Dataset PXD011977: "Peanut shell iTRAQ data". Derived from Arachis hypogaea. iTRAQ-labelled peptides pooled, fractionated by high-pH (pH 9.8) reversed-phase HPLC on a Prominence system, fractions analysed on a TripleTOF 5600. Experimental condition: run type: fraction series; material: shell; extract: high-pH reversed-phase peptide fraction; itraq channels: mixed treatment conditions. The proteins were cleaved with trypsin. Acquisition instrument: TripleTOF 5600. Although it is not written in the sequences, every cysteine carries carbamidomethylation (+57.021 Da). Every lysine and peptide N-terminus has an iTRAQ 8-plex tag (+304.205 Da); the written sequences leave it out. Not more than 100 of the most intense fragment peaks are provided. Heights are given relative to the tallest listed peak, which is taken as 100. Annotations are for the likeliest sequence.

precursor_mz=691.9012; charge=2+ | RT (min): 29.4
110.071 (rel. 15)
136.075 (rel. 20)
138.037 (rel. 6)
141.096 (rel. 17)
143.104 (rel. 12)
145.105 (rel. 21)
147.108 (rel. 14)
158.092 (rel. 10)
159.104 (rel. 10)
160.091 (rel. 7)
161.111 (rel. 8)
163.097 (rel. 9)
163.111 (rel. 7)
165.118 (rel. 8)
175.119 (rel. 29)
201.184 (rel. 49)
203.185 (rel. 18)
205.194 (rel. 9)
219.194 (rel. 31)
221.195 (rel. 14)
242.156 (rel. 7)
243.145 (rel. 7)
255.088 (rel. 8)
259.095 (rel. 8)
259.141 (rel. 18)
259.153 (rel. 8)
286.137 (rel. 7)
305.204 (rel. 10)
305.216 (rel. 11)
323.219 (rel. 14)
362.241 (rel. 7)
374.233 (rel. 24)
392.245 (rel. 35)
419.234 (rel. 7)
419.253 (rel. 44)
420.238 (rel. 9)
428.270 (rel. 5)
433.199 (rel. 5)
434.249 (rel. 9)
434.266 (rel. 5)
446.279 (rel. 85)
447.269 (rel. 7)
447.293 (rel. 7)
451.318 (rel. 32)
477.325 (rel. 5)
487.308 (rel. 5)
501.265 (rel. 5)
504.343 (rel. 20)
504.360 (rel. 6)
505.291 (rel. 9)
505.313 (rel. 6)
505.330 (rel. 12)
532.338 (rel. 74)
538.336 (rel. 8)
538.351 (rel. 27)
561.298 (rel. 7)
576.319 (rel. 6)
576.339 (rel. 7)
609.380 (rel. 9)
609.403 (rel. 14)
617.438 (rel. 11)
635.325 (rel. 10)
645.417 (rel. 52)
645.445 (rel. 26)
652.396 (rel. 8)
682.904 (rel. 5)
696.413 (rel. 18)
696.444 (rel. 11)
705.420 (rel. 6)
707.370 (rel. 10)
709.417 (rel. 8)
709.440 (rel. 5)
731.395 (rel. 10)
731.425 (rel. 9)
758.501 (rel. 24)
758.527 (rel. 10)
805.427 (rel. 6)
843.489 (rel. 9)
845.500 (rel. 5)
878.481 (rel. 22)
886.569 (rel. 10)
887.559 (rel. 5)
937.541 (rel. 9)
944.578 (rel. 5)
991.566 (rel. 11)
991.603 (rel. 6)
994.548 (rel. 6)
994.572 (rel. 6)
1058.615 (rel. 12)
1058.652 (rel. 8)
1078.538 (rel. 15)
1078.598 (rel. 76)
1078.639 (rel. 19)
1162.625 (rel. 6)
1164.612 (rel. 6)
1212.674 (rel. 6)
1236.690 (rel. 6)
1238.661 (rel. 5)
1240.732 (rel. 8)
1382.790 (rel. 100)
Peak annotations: 175.119 is y_1 +R, 446.279 is y_4 +GIT, 561.298 is y_5 +D, 731.395 is y_7 +GI, 878.481 is y_8 +F, 991.566 is y_9 +I, 392.245 is b_1 +S, 505.330 is b_2 +I, 652.396 is b_3 +F, 709.417 is b_4 +G, 937.541 is b_6 +ID, 994.548 is b_7 +G, 158.092 is y_1-NH3, 259.141 is y_2-NH3, 428.270 is y_4-H2O, 477.325 is a_2, 682.904 is prec-H2O++, 1382.790 is prec
Proposed sequence: SIFGIDGITR
Match probability: 99%
Elemental formula: C55[13C]7H103N16[15N]O18
Calculated monoisotopic mass: 1381.7872 Da
Precursor mass error: +0.5 ppm
Matched intensity: 26%
Bonds covered: 8 of 9
Order not fixed by the main ion series: I8-T9